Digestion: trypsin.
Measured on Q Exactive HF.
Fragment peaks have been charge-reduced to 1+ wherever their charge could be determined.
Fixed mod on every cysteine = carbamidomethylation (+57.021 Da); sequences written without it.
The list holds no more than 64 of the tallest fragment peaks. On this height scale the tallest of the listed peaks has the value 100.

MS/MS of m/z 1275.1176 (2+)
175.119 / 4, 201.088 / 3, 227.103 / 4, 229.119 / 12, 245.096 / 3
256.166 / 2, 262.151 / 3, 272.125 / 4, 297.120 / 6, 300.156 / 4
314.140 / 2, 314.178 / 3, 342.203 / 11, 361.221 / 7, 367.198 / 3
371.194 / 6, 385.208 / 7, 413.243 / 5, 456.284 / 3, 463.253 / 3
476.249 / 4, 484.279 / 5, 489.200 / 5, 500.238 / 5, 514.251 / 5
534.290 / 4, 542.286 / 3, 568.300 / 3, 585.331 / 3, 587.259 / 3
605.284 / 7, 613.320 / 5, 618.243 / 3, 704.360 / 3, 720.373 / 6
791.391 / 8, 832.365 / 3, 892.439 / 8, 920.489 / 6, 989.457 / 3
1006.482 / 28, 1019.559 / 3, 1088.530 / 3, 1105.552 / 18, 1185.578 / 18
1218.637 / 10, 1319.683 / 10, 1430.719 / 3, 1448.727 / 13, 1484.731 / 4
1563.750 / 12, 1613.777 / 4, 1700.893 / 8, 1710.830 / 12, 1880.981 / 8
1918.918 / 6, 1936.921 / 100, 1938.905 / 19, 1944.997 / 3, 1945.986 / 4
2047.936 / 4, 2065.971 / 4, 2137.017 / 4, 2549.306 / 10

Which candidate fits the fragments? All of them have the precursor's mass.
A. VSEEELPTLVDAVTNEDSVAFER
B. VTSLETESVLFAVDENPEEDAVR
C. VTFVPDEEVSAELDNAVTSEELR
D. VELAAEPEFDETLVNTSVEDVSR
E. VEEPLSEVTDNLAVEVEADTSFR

Pick D, VELAAEPEFDETLVNTSVEDVSR. b and y ions with a match: 1 for A, 2 for B, 1 for C, 22 for D and 3 for E.

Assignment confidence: very strong
Peaks accounted for: 175.12 y1; 201.09 internal-AE; 227.10 internal-EP; 229.12 b2; 256.17 internal-LAA; 262.15 y2; 272.13 internal-AAE; 342.20 b3; 361.22 y3; 385.21 internal-ELAA; 413.24 b4; 456.28 a5; 476.25 y4; 484.28 b5; 489.20 internal-PEFD; 613.32 b6; 618.24 internal-PEFDE; 704.36 y6; 791.39 y7; 892.44 y8; 989.46 y9-NH3; 1006.48 y9; 1088.53 y10-NH3; 1105.55 y10; 1218.64 y11; 1319.68 y12; 1430.72 y13-H2O; 1448.73 y13; 1563.75 y14; 1710.83 y15; 1918.92 y17-H2O; 1936.92 y17; 2047.94 y18-H2O; 2065.97 y18; 2137.02 y19